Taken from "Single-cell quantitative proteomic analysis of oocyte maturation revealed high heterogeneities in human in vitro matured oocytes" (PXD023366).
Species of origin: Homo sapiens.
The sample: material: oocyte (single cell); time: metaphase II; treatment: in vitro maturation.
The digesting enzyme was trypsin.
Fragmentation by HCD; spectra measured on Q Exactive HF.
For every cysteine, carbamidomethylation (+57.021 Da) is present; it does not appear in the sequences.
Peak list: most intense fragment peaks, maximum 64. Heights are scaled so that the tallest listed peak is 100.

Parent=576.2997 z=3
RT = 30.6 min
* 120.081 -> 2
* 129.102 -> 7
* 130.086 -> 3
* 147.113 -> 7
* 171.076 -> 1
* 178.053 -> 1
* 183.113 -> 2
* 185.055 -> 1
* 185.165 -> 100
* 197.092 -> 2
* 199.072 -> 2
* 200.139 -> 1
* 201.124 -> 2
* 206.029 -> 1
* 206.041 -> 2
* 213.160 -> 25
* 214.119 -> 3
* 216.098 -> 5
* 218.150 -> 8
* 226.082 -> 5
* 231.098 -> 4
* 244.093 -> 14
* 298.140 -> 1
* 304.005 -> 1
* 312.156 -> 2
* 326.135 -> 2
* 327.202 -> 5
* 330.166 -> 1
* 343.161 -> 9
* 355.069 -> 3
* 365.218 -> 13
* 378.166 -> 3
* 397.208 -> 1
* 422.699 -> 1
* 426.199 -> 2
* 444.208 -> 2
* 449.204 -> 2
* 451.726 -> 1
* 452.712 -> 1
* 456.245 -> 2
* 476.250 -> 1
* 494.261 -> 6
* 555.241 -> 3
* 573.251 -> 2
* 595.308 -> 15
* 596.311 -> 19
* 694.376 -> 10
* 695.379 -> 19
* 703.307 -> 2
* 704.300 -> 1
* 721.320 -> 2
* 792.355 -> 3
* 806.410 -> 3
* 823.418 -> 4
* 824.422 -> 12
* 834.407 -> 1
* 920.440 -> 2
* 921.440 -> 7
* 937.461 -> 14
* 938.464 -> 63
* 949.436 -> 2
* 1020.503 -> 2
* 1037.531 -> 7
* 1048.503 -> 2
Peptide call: not identified
Neutral mass: 1725.877 Da